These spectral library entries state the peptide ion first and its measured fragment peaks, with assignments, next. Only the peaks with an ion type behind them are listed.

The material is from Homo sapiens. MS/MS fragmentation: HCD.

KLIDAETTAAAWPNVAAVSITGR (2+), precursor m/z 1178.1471
175.120	116	y(1)
187.145	240	internal-IT-CO
199.182	213	internal-LI-CO
212.103	38	internal-PN
215.140	530	internal-IT
227.177	237	internal-LI
285.157	42	internal-NVA
333.189	113	y(3)
337.262	38	b(3)-H2O
429.196	42	internal-IDAE
442.307	58	a(4)
446.272	56	y(4)
470.301	266	b(4)
533.308	210	y(5)
541.333	67	b(5)
632.371	123	y(6)
670.378	124	b(6)
703.410	137	y(7)
771.426	68	b(7)
774.449	66	y(8)
872.467	128	b(8)
926.501	52	b(9)-NH3
943.506	162	b(9)
1014.559	211	b(10)
1084.615	973	y(11)
1085.609	999	y(11) iso1
1169.632	112	p-NH3^2+
1253.677	61	b(12)-H2O
1270.693	420	y(12)
1271.684	633	b(12)
1341.735	336	y(13)
1412.775	244	y(14)
1413.767	330	y(14) iso1
1483.783	130	y(15)
1584.868	51	y(16)
1685.892	58	y(17)
Estimated confidence: near certain

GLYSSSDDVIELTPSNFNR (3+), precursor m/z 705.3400
102.056	312	imm. E
120.081	922	imm. F
136.076	974	imm. Y
143.118	857	a(2)
158.093	99	y(1)-NH3
171.113	276	b(2)
175.119	464	y(1)
185.092	106	internal-PS
187.144	185	internal-LT-CO
197.128	167	internal-LT-H2O
199.108	105	internal-TP
215.139	217	internal-LT
243.133	196	internal-IE
249.160	247	internal-LY-CO
277.154	158	internal-LY
306.182	408	a(3)
334.176	176	b(3)
367.682	118	y(6)^2+
421.209	98	b(4)
550.273	279	y(4)
637.303	128	y(5)
717.330	101	y(6)-NH3
734.358	999	y(6)
825.325	333	b(8)
835.402	258	y(7)
924.390	143	b(9)
948.491	147	y(8)
1077.530	149	y(9)
Estimated confidence: near certain

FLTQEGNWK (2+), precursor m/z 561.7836
120.081	245	imm. F
129.103	28	y(1)-H2O
147.113	24	y(1)
230.113	39	internal-TQ
233.165	628	a(2)
261.161	385	b(2)
333.192	40	y(2)
362.208	43	b(3)
422.700	32	y(7)-H2O^2+
431.707	131	y(7)^2+
479.245	37	y(8)-H2O^2+
488.250	36	y(8)^2+
504.255	97	y(4)
552.779	452	p-H2O^2+
633.297	260	y(5)
744.322	40	y(6)-NH3
761.361	158	y(6)
862.407	999	y(7)
975.499	57	y(8)
Estimated confidence: near certain